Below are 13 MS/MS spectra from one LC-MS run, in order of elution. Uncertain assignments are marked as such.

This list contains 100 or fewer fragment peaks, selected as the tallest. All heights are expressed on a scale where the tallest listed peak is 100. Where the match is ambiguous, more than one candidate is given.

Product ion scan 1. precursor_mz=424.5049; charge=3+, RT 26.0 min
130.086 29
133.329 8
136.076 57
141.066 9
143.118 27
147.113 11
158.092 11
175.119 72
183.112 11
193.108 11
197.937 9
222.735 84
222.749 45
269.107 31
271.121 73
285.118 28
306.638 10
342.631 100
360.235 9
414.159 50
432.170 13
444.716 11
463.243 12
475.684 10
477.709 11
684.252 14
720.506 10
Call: HMYHDM(+15.99)YMK
Match confidence: 55%
Alternative assignments: HMYHDMYM(+15.99)K (40%)
Fragment assignments, taking the likeliest candidate:
- 147.113: y1
- 269.107: b2
- 432.170: b3
- 285.118: b4^2
- 684.252: b5
- 342.631: b5^2
- 130.086: y1-NH3
- 414.159: b3-H2O
- 136.076: imm. Y

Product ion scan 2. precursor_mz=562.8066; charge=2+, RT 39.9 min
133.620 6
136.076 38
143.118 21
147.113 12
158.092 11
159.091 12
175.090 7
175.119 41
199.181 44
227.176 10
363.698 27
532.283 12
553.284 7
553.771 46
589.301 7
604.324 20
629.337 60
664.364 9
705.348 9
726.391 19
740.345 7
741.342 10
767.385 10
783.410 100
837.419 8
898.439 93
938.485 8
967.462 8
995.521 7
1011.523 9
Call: ILDGPPGTAQR
Match confidence: 99%
Precursor error: +0.1 ppm
Fragment assignments:
- 175.119: y1
- 532.283: y5
- 629.337: y6
- 726.391: y7
- 363.698: y7^2
- 783.410: y8
- 898.439: y9
- 1011.523: y10
- 227.176: b2
- 158.092: y1-NH3
- 199.181: a2

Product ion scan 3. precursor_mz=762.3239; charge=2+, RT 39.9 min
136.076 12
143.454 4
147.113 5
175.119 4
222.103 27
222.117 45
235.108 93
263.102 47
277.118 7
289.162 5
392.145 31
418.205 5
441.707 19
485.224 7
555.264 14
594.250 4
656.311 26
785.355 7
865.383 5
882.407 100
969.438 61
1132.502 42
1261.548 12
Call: DFEYSPETHENR
Match confidence: 99%
Precursor error: +0.5 ppm
Fragment assignments:
- 175.119: y1
- 289.162: y2
- 418.205: y3
- 555.264: y4
- 656.311: y5
- 785.355: y6
- 882.407: y7
- 441.707: y7^2
- 969.438: y8
- 485.224: y8^2
- 1132.502: y9
- 1261.548: y10
- 263.102: b2
- 392.145: b3
- 865.383: y7-NH3
- 235.108: a2
- 277.118: int(FE)
- 594.250: int(PETHE)
- 136.076: imm. Y

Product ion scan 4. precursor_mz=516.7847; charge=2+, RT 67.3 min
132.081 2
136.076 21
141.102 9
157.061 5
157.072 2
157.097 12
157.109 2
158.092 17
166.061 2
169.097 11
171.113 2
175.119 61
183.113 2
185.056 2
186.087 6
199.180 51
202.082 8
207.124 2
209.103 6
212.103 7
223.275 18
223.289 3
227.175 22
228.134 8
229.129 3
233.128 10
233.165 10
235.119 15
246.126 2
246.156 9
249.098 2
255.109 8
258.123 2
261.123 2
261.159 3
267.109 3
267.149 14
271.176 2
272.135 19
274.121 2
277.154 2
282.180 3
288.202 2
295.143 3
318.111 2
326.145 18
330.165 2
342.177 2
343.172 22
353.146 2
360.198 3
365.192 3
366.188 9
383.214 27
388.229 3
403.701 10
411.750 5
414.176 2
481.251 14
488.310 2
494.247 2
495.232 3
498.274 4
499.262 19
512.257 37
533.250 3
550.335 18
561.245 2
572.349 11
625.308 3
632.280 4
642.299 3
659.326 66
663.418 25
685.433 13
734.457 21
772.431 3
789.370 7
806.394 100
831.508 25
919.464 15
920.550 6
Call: LLFFEHAR
Match confidence: 99%
Precursor error: -0.4 ppm
Fragment assignments:
- 175.119: y1
- 246.156: y2
- 383.214: y3
- 512.257: y4
- 659.326: y5
- 330.165: y5^2
- 806.394: y6
- 403.701: y6^2
- 227.175: b2
- 157.109: y1-H2O
- 158.092: y1-NH3
- 229.129: y2-NH3
- 366.188: y3-NH3
- 494.247: y4-H2O
- 495.232: y4-NH3
- 642.299: y5-NH3
- 789.370: y6-NH3
- 199.180: a2
- 209.103: int(HA)
- 233.165: int(LF-CO)
- 249.098: int(EH-H2O)
- 261.159: int(LF)
- 267.109: int(EH)
- 267.149: int(FF-CO)
- 295.143: int(FF)
- 414.176: int(FEH)
- 561.245: int(FFEH)

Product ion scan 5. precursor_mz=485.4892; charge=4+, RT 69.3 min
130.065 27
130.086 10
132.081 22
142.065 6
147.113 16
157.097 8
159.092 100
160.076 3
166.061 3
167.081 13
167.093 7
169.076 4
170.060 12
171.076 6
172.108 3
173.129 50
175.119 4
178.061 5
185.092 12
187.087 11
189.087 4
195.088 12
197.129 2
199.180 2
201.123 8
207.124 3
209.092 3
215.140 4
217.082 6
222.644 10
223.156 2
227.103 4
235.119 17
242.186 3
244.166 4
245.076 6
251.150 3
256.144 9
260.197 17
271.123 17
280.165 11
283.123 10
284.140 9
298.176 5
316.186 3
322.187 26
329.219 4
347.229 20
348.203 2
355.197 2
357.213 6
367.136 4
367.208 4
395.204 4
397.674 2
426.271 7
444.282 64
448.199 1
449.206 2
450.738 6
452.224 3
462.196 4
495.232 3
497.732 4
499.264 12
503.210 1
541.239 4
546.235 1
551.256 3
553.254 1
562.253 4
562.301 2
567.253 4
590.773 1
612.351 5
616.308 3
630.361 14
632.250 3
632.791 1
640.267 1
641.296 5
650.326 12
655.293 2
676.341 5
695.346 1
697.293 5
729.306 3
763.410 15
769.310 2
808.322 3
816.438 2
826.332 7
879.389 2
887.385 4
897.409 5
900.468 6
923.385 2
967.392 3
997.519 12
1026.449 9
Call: TVGHGDKSDEPWWPSLK
Match confidence: 99%
Precursor error: +0.3 ppm
Fragment assignments:
- 147.113: y1
- 260.197: y2
- 347.229: y3
- 444.282: y4
- 222.644: y4^2
- 630.361: y5
- 816.438: y6
- 201.123: b2
- 395.204: b4
- 452.224: b5
- 567.253: b6
- 695.346: b7
- 897.409: b9
- 449.206: b9^2
- 1026.449: b10
- 562.253: b11^2
- 655.293: b12^2
- 130.086: y1-NH3
- 242.186: y2-H2O
- 329.219: y3-H2O
- 426.271: y4-H2O
- 612.351: y5-H2O
- 879.389: b9-H2O
- 553.254: b11-H2O^2
- 173.129: a2
- 367.208: a4
- 157.097: int(VG)
- 167.081: int(PS-H2O)
- 167.093: int(GH-CO)
- 185.092: int(PS)
- 195.088: int(GH)
- 209.092: int(EP-H2O)
- 217.082: int(DE-CO)
- 227.103: int(EP)
- 245.076: int(DE)
- 256.144: int(PW-CO)
- 280.165: int(PSL-H2O)
- 284.140: int(PW)
- 298.176: int(PSL)
- 367.136: int(GHGD)
- 159.092: imm. W

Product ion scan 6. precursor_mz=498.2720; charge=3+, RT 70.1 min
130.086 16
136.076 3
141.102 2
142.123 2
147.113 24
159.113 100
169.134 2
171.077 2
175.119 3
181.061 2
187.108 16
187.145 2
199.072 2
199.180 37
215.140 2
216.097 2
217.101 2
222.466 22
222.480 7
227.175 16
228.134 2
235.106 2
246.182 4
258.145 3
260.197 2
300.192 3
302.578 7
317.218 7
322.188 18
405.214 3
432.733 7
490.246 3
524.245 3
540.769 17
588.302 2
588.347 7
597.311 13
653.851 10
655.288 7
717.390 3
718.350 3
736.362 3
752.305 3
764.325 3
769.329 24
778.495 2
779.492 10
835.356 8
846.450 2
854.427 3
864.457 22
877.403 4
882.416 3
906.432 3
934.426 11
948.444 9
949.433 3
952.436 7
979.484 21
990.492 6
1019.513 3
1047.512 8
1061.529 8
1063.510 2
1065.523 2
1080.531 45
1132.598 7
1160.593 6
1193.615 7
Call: SVILTDFERDAVK
Match confidence: 99%
Precursor error: +0.6 ppm
Fragment assignments:
- 147.113: y1
- 246.182: y2
- 317.218: y3
- 159.113: y3^2
- 588.347: y5
- 717.390: y6
- 864.457: y7
- 432.733: y7^2
- 979.484: y8
- 490.246: y8^2
- 1080.531: y9
- 540.769: y9^2
- 1193.615: y10
- 597.311: y10^2
- 653.851: y11^2
- 187.108: b2
- 300.192: b3
- 130.086: y1-NH3
- 846.450: y7-H2O
- 1063.510: y9-NH3
- 588.302: y10-H2O^2
- 187.145: int(LT-CO)
- 199.180: int(IL-CO)
- 215.140: int(LT)
- 227.175: int(IL)

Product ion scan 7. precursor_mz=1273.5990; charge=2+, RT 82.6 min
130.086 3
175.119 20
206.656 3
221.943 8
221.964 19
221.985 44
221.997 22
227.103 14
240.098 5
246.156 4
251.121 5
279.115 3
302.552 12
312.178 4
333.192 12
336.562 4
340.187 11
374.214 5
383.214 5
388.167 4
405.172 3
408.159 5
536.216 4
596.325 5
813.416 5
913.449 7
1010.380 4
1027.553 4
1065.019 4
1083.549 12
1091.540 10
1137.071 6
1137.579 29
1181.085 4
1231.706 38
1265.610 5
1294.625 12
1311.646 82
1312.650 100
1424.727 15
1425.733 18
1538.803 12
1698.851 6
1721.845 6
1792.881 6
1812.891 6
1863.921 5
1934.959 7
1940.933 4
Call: MFEQAQNC(+57.02)LLPMGITSENVAHR
Match confidence: 99%
Precursor error: -1.6 ppm
Fragment assignments:
- 175.119: y1
- 312.178: y2
- 383.214: y3
- 596.325: y5
- 913.449: y8
- 1083.549: y10
- 1311.646: y12
- 1424.727: y13
- 279.115: b2
- 408.159: b3
- 536.216: b4
- 1294.625: y12-NH3
- 251.121: a2
- 388.167: int(NC(+57.02)L)
- 1312.650: y12 13C
- 1425.733: y13 13C

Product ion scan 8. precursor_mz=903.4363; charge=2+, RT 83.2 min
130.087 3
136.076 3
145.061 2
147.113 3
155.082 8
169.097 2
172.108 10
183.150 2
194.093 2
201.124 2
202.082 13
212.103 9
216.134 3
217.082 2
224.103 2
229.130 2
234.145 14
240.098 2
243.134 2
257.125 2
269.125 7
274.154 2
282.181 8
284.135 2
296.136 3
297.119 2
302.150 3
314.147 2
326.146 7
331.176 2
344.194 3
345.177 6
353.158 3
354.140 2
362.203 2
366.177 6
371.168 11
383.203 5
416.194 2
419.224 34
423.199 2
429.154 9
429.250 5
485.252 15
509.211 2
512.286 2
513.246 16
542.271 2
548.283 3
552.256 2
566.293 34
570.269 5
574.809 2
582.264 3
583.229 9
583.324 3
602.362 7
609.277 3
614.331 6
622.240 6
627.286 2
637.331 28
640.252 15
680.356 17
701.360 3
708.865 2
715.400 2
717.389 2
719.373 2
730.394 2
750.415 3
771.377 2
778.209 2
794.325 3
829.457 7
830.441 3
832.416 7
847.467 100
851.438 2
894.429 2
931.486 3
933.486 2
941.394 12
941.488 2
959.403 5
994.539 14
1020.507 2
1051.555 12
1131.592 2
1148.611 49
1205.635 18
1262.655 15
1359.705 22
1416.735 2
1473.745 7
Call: SGGMGGPGGPGFPLAFGQSK
Match confidence: 99%
Precursor error: +0.8 ppm
Fragment assignments:
- 147.113: y1
- 234.145: y2
- 362.203: y3
- 419.224: y4
- 566.293: y5
- 637.331: y6
- 750.415: y7
- 847.467: y8
- 994.539: y9
- 1051.555: y10
- 1148.611: y11
- 574.809: y11^2
- 1205.635: y12
- 1262.655: y13
- 1359.705: y14
- 680.356: y14^2
- 1416.735: y15
- 708.865: y15^2
- 1473.745: y16
- 145.061: b2
- 202.082: b3
- 959.403: b12
- 130.087: y1-NH3
- 216.134: y2-H2O
- 344.194: y3-H2O
- 345.177: y3-NH3
- 548.283: y5-H2O
- 829.457: y8-H2O
- 830.441: y8-NH3
- 1131.592: y11-NH3
- 429.154: b6-H2O
- 583.229: b8-H2O
- 640.252: b9-H2O
- 794.325: b11-H2O
- 941.394: b12-H2O
- 894.429: precursor-H2O^2
- 155.082: int(GP)
- 212.103: int(GGP)
- 269.125: int(GGPG)
- 282.181: int(PLA)
- 302.150: int(PGF)
- 366.177: int(PGGPG)
- 429.250: int(FPLA)
- 512.286: int(PGFPL)
- 513.246: int(PGGPGF)
- 583.324: int(PGFPLA)
- 614.331: int(PLAFGQ)

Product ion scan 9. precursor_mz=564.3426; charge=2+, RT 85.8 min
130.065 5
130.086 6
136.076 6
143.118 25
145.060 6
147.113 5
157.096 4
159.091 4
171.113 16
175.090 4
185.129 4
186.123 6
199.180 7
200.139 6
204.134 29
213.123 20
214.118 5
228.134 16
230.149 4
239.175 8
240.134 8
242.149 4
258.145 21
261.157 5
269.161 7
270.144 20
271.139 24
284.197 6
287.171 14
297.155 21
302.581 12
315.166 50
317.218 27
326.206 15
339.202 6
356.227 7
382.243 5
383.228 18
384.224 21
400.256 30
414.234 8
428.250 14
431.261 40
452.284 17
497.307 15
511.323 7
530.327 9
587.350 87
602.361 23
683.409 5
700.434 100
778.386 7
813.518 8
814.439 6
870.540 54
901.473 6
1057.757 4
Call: SGIGILGVNLGK
Match confidence: 99%
Precursor error: -0.3 ppm
Fragment assignments:
- 147.113: y1
- 204.134: y2
- 317.218: y3
- 431.261: y4
- 530.327: y5
- 587.350: y6
- 700.434: y7
- 813.518: y8
- 870.540: y9
- 145.060: b2
- 258.145: b3
- 315.166: b4
- 428.250: b5
- 130.086: y1-NH3
- 186.123: y2-H2O
- 414.234: y4-NH3
- 683.409: y7-NH3
- 240.134: b3-H2O
- 297.155: b4-H2O
- 230.149: a3
- 287.171: a4
- 400.256: a5
- 143.118: int(GI-CO)
- 157.096: int(GV)
- 171.113: int(GI)
- 200.139: int(NL-CO)
- 214.118: int(VN)
- 228.134: int(NL)
- 271.139: int(GVN)
- 284.197: int(IGI)
- 384.224: int(LGVN)

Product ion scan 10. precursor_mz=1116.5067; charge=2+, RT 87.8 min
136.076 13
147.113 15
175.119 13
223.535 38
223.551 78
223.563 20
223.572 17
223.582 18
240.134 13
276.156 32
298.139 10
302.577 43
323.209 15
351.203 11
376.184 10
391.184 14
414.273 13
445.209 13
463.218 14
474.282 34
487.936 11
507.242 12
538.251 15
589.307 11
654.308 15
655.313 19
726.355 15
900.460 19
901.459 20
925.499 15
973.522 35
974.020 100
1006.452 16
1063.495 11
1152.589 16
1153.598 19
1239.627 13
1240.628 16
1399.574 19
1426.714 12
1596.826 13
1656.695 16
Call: LFDSIEKYDDGTFYFDEK
Match confidence: 99%
Precursor error: +1.9 ppm
Fragment assignments:
- 147.113: y1
- 276.156: y2
- 391.184: y3
- 538.251: y4
- 1006.452: y8
- 1399.574: y11
- 1656.695: y13
- 376.184: b3
- 463.218: b4
- 445.209: b4-H2O
- 136.076: imm. Y

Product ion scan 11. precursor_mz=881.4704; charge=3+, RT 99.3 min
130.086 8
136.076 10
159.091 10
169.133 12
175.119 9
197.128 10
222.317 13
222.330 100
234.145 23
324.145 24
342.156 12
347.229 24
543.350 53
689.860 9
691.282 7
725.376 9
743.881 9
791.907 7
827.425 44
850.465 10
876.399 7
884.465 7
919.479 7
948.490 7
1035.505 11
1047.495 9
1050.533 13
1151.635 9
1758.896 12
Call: GFHGEYLSRPPLVEAIAFDPVLSK
Match confidence: 90%
Precursor error: -0.4 ppm
Fragment assignments:
- 234.145: y2
- 347.229: y3
- 543.350: y5
- 342.156: b3
- 691.282: b6
- 1047.495: b9
- 791.907: b14^2
- 827.425: b15^2
- 919.479: b17^2
- 1050.533: b19^2
- 130.086: y1-NH3
- 324.145: b3-H2O
- 169.133: int(PV-CO)
- 197.128: int(PV)
- 136.076: imm. Y

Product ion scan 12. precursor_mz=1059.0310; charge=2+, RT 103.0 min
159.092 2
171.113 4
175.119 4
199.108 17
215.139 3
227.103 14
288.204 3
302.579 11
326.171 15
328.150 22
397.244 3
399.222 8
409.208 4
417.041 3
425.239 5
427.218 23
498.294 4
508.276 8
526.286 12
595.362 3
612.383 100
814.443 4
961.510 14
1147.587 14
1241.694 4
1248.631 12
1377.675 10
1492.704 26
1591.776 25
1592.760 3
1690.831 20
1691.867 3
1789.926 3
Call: TPEVVVDETWFSDPNILR
Match confidence: 99%
Precursor error: -0.1 ppm
Fragment assignments:
- 175.119: y1
- 288.204: y2
- 612.383: y5
- 814.443: y7
- 961.510: y8
- 1147.587: y9
- 1248.631: y10
- 1377.675: y11
- 1492.704: y12
- 1591.776: y13
- 1690.831: y14
- 199.108: b2
- 328.150: b3
- 427.218: b4
- 526.286: b5
- 595.362: y5-NH3
- 409.208: b4-H2O
- 508.276: b5-H2O
- 171.113: a2
- 399.222: a4
- 498.294: a5
- 227.103: int(PE)
- 326.171: int(PEV)
- 425.239: int(PEVV)
- 159.092: imm. W

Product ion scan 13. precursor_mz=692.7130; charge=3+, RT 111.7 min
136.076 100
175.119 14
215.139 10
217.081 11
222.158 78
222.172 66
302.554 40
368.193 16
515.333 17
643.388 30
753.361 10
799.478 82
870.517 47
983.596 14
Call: GLYPGAAAYASALAGVQQLVR
Match confidence: 90%
Precursor error: +0.4 ppm
Fragment assignments:
- 175.119: y1
- 515.333: y4
- 643.388: y5
- 799.478: y7
- 870.517: y8
- 983.596: y9
- 368.193: int(PGAAA)
- 136.076: imm. Y

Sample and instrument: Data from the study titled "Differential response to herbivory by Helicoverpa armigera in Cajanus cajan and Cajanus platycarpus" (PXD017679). Species of origin: Cajanus cajan. Experimental condition: material: leaf. Proteolysis was carried out with trypsin. The peptides were measured on Q Exactive HF.